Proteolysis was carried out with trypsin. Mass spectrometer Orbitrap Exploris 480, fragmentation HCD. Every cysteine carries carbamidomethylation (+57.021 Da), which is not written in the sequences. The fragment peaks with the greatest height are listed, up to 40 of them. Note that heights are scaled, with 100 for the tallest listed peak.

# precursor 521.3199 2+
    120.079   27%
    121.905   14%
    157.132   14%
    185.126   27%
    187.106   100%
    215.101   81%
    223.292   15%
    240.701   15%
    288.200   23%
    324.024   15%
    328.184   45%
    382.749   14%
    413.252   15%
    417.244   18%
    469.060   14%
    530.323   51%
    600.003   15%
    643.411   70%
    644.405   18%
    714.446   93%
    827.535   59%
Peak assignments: [(157.132, "LA-CO internal"), (185.126, "LA internal"), (187.106, "a2"), (215.101, "b2"), (288.200, "y2"), (328.184, "b3"), (417.244, "y3"), (530.323, "y4"), (643.411, "y5"), (714.446, "y6"), (827.535, "y7")]
Best candidate: DVLAILELR (99%)
PTMs: none; Calculated monoisotopic mass: 1040.6230 Da; Explained intensity: 78%; Bonds covered: 6 of 8